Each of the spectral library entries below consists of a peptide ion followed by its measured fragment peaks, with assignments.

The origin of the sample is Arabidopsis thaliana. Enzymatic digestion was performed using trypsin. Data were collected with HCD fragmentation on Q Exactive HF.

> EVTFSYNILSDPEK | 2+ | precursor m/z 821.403
110.07(35),120.08(100) = imm F,129.10(55) = y1-H2O,130.09(39) = y1-NH3
136.08(45) = imm Y,147.11(73) = y1,169.13(23),201.12(89) = a2
213.09(30) = int(DP),221.13(26),229.12(38) = b2,233.16(38)
258.14(27) = y2-H2O,261.16(66),276.16(28) = y2,302.08(44)
312.16(51) = b3-H2O,373.21(56) = y3,374.24(31),375.25(43)
389.24(24),394.18(35),601.32(24),602.32(36)
684.35(34),688.35(32) = y6,690.38(24),770.39(26)
771.38(29),845.45(39),913.47(39),914.47(61)
915.48(78) = y8,1013.51(21),1051.52(24),1078.54(74) = y9
1153.59(29),1165.58(70) = y10,1312.64(36) = y11,1413.68(27) = y12
Probability correct: 98%

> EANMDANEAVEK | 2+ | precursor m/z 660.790
102.06(9) = a1,104.05(6) = imm M,129.10(7) = y1-H2O,130.09(7) = y1-NH3
147.11(15) = y1,155.08(19),170.09(12),173.09(25) = a2
183.08(24) = b2-H2O,186.09(7) = int(AN),201.09(18) = b2,218.10(15) = int(NM-CO)
240.13(5),246.09(12) = int(NM),258.14(20) = y2-H2O,276.16(30) = y2
297.12(99) = b3-H2O,298.13(8),302.08(7),315.13(48) = b3
352.16(25),361.12(7) = int(NMD),370.17(5),375.22(20) = y3
411.13(12),428.16(10) = b4-H2O,446.26(22) = y4,480.16(9)
501.19(7),526.16(14),543.18(10) = b5-H2O,557.30(5) = y5-H2O
575.30(13) = y5,600.26(5),689.35(29) = y6,760.38(53) = y7
875.41(100) = y8,1006.45(30) = y9,1016.44(5),1120.49(22) = y10
Probability correct: 99%